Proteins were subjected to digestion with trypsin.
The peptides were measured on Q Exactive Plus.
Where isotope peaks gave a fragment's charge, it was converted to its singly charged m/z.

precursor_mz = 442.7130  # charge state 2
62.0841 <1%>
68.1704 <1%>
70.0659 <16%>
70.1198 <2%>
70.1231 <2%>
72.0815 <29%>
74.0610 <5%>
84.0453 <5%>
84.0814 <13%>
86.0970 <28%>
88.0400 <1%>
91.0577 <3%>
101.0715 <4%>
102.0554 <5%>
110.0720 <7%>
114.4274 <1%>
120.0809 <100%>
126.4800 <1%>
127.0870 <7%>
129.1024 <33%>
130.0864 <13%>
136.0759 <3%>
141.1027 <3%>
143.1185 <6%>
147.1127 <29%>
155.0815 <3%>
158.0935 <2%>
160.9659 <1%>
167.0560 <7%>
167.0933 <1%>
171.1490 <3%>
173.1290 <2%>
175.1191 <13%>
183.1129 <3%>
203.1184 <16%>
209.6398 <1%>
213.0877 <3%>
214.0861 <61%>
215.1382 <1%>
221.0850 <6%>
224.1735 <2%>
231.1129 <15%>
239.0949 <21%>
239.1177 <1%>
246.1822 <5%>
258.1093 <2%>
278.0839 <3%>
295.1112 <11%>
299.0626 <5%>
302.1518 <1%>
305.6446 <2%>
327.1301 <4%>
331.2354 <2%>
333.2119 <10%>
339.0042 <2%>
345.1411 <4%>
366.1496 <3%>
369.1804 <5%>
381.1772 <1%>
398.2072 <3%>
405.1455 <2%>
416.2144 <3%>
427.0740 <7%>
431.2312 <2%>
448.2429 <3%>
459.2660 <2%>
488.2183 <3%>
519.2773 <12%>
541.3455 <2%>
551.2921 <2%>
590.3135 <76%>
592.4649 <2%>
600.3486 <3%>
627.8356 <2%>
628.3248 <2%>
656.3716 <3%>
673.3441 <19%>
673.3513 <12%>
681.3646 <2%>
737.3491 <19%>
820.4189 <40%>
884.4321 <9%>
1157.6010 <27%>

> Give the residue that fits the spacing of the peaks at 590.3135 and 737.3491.
It works out to 147.0356, which fits methionine (M) with oxidation (residue mass 147.0354).

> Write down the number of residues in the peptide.
Residues: 8.

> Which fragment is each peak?
  147.1127 y1 +K
  246.1822 y2 +V
  333.2119 y3 +S
  448.2429 y4 +D
  519.2773 y5 +A
  590.3135 y6 +A
  737.3491 y7 +M[Oxidation]
  369.1804 y7²⁺
  295.1112 b2 +FM[Oxidation]
  366.1496 b3 +A
  129.1024 y1-H2O
  130.0864 y1-NH3
  673.3513 y7-CH4SO
  231.1129 b2-CH4SO
  302.1518 b3-CH4SO
  258.1093 internal AAD
  345.1411 internal AADS
  405.1455 internal M[Oxidation]AAD
  72.0815 Imm-V
  84.0814 Imm-K-NH3
  88.0400 Imm-D
  120.0809 Imm-F

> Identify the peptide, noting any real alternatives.
#1 FM[Oxidation]AADSVK, 99%

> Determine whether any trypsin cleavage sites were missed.
None.

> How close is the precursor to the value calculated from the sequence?
The error is +0.6 ppm, given a calculated m/z of 442.7128.

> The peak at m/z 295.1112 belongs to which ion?
Ion b2 is the peak at m/z 295.1112: the first 2 residues (FM), charge 1+.

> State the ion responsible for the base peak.
Ion: Imm-F. m/z: 120.0809. Corresponds to the immonium ion of phenylalanine.